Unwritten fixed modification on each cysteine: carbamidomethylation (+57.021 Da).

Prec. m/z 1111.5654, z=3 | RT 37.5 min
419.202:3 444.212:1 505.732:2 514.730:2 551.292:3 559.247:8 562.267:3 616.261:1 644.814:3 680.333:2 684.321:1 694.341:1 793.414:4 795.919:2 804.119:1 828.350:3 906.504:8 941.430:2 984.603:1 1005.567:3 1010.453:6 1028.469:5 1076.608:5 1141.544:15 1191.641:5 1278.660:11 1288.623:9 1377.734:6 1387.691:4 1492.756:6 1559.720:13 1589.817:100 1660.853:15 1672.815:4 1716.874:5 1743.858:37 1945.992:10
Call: RASEN(+0.98)GPDLSIFVGDLAPDVSDAVLLETFAGR
Estimated probability: 0.90
Other possibilities: none in contention
Mods: deamidation on N5 | Molecular formula: C146H230N38O51 | Calculated mass: 3331.6572 Da | Precursor mass error: +5.1 ppm | Backbone bonds with an ion: 22 of 31 | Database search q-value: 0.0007 | Stretches of unproven order: R1-E4, P7-D8, G14-D15, T28-R32
What each peak is:
551.292 → y5
680.333 → y6
793.414 → y7
906.504 → y8
1005.567 → y9
1076.608 → y10
1191.641 → y11
1278.660 → y12
1377.734 → y13
1492.756 → y14
1589.817 → y15
1660.853 → y16
1945.992 → y19
444.212 → b4
559.247 → b5
616.261 → b6
828.350 → b8
941.430 → b9
1028.469 → b10
514.730 → b10(2+)
1141.544 → b11
1288.623 → b12
644.814 → b12(2+)
1387.691 → b13
694.341 → b13(2+)
1559.720 → b15
1672.815 → b16
1743.858 → b17
1010.453 → b10-H2O
505.732 → b10-H2O(2+)
562.267 → b11-H2O(2+)

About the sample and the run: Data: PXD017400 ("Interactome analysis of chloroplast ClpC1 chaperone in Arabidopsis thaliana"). Sample organism: Arabidopsis thaliana. Strep-Tactin XT affinity purification, SDS-PAGE, 6 gel slices per lane, in-gel trypsin digestion, nanoLC C18 100 min gradient, Q Exactive data-dependent MS/MS. Recorded for this sample: material: rosette leaf, StrepTactin affinity eluate. Digestion enzyme: trypsin. The mass spectrometer was Q Exactive.